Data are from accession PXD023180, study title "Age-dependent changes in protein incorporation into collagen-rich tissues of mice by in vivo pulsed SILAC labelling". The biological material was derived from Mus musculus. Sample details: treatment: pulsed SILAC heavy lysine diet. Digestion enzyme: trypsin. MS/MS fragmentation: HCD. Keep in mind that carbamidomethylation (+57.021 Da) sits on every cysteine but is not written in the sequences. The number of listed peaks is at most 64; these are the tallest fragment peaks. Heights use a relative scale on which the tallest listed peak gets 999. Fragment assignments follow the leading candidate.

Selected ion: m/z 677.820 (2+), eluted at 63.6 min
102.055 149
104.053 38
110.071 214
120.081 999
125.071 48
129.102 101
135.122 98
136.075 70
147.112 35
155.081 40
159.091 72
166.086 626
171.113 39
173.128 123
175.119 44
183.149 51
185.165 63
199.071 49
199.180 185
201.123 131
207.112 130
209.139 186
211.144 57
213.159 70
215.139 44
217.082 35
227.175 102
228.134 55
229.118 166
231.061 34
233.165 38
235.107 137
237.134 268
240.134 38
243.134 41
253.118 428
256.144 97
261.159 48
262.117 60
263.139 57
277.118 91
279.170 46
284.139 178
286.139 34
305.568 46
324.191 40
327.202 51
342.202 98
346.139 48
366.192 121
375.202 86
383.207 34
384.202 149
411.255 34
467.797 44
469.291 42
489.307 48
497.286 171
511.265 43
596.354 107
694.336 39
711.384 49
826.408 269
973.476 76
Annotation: 166.086: y1; 253.118: y2; 237.134: b2; 384.202: b3; 497.286: b4; 596.354: b5; 711.384: b6; 826.408: b7; 973.476: b8; 235.107: y2-H2O; 366.192: b3-H2O; 209.139: a2; 469.291: a4; 185.165: int IV-CO; 199.071: int ES-H2O; 213.159: int IV; 217.082: int ES; 231.061: int DD; 233.165: int FI-CO; 261.159: int FI; 277.118: int FE; 102.055: imm(E); 110.071: imm(H); 120.081: imm(F)
Ranked matches:
  HVFIVDDFESF (99%)
Calculated mass: 1353.6241 Da; Intensity explained: 61%; Protein: Collagen alpha-1(XII) chain (Col12a1, Q60847); Residues: 2481-2491; Taxon: Mus musculus; Termini: one end was not made by the enzyme; Stretches of unproven order: H1-V2